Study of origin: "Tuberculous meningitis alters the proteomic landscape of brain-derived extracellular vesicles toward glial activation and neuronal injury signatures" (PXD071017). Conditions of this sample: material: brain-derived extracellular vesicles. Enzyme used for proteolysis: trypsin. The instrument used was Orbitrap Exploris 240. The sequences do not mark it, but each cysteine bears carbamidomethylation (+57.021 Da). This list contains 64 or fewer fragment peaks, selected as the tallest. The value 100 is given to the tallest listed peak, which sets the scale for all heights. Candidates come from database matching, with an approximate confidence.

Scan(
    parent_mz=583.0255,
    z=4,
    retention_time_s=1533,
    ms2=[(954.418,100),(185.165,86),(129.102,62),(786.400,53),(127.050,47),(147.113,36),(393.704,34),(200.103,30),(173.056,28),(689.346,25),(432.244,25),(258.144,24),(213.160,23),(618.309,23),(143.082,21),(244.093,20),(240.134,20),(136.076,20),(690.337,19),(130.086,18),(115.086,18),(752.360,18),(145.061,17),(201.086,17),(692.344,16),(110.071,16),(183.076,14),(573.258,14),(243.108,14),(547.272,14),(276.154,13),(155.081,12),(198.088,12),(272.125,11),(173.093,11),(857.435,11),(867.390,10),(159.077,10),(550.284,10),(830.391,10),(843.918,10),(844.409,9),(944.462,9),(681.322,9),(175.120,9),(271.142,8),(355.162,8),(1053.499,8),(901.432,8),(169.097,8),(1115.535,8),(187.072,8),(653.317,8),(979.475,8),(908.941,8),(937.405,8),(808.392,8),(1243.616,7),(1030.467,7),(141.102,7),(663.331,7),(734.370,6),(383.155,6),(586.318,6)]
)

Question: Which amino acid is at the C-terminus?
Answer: K (lysine).

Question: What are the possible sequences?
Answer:
1. GDAQAAEADEKKEEAPAADGVEK (high, 99%)

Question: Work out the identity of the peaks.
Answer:
y1: 147.113
y2: 276.154
y4: 432.244
y5: 547.272
y6: 618.309
y7: 689.346
y8: 786.400
y8++: 393.704
y9: 857.435
y12: 1243.616
y15++: 808.392
y16++: 843.918
y19++: 979.475
y19+++: 653.317
b2: 173.056
b3: 244.093
y1-H2O: 129.102
y1-NH3: 130.086
y2-H2O: 258.144
a2: 145.061
APA internal: 240.134
AQA internal: 271.142
AAE internal: 272.125
PAAD internal: 355.162
Likely also present: LVSDANEQYK, 2+, precursor 583.79. Ions: b2 213.160, y5 681.322, y6 752.360, y7 867.390, y8 954.418